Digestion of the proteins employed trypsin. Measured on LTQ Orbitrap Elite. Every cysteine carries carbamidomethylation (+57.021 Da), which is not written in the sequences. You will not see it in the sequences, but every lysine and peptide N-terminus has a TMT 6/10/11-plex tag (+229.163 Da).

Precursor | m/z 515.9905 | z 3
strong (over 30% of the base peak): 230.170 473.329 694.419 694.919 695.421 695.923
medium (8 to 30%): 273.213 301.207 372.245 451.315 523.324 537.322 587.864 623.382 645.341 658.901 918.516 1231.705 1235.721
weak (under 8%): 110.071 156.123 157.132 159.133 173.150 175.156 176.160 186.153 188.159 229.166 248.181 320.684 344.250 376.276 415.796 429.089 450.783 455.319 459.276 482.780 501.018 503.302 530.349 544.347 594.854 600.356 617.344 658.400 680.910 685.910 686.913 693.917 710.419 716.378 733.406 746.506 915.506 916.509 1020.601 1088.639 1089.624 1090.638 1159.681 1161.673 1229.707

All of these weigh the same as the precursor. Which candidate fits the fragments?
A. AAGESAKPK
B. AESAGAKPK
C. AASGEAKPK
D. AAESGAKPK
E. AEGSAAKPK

The answer is AASGEAKPK, option C.

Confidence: very strong, 99%
Peak labels: 376.276 y1 | 473.329 y2 | 415.796 y3++ | 451.315 y4++ | 544.347 y6++ | 587.864 y7++ | 623.382 y8++ | 301.207 b1 | 372.245 b2 | 459.276 b3 | 645.341 b5 | 716.378 b6 | 537.322 b7++ | 455.319 y2-H2O | 273.213 a1 | 344.250 a2 | 617.344 a5 | 230.170 whole tag